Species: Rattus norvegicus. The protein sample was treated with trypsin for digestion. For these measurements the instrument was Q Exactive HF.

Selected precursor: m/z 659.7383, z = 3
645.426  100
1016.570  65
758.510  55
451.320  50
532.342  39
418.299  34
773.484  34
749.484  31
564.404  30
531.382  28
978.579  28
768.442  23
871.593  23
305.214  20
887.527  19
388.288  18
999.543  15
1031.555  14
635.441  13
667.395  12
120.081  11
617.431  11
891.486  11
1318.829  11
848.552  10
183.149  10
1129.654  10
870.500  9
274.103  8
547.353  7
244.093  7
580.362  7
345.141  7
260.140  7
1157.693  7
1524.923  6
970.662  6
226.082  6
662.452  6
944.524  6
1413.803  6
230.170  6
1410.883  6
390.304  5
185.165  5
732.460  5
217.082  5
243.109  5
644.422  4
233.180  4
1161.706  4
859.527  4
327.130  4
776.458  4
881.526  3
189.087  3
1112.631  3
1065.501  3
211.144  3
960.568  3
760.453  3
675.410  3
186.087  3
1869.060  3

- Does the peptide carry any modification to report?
  Reportable modification: yes; a TMTpro tag on the N-terminus and a TMTpro tag on K12.

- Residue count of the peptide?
  It contains 12 residues.

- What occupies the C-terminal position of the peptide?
  K = lysine.

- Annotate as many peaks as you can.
  m/z 451.32: y1 +K(tmtpro)
m/z 564.40: y2 +L
m/z 635.44: y3 +A
m/z 749.48: y4 +N
m/z 848.55: y5 +V
m/z 418.30: b1 +(tmtpro)-I
m/z 531.38: b2 +L
m/z 645.43: b3 +N
m/z 773.48: b4 +Q
m/z 887.53: b5 +N
m/z 1016.57: b6 +E
m/z 1129.65: b7 +L
m/z 1413.80: b10 +VNA
m/z 732.46: y4-17
m/z 870.50: b5-17
m/z 999.54: b6-17
m/z 1112.63: b7-17
m/z 390.30: a1
m/z 617.43: a3
m/z 859.53: a5
m/z 186.09: int(NA)
m/z 226.08: int(NE-18)
m/z 243.11: int(NQ)
m/z 244.09: int(NE)
m/z 305.21: intact tag

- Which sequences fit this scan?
  (tmtpro)-ILNQNELVNALK(tmtpro)
Chance of being right: 0.99
Lower-ranked matches: none close